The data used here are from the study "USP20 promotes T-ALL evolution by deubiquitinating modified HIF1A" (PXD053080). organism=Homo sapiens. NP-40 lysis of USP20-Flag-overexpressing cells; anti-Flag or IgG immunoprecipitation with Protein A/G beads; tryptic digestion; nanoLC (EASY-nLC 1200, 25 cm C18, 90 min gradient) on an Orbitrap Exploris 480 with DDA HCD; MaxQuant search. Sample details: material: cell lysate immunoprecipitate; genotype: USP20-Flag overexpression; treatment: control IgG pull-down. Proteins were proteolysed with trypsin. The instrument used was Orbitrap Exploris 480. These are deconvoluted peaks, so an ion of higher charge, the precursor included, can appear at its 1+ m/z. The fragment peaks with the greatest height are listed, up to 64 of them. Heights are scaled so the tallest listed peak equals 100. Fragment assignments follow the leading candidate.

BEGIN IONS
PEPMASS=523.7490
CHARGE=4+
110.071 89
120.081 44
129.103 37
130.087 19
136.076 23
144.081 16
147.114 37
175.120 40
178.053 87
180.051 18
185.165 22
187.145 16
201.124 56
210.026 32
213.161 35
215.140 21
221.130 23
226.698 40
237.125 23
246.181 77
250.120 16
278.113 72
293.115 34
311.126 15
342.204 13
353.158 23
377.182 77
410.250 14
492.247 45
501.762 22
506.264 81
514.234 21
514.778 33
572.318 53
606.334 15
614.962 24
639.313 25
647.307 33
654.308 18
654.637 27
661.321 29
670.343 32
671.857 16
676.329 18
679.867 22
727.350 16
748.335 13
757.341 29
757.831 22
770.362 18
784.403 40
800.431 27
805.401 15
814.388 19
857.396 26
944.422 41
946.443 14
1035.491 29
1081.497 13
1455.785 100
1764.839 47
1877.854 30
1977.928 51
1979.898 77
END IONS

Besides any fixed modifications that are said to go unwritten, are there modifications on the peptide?
No, none to report.

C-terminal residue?
Arginine, R.

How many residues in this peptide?
A total of 17 residues.

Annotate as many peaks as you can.
y1 (175.120), y3 (492.247), y4 (639.313), y5 (770.362), y6 (857.396), y7 (944.422), y8 (1081.497), y12^2+ (757.341), y15 (1877.854), b2 (215.140), b9^2+ (506.264), b13^2+ (727.350), y12-H2O^2+ (748.335), a2 (187.145), internal TNH (353.158), Imm-H (110.071), Imm-F (120.081)

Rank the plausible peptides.
LTNHIHTGHHSSMFWMR (high, 99%)

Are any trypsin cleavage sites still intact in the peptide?
Zero missed sites.

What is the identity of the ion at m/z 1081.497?
Assignment for m/z 1081.497: y8, i.e. the last 8 residues (HSSMFWMR), charge 1+.

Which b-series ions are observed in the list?
b2, b9 and b13.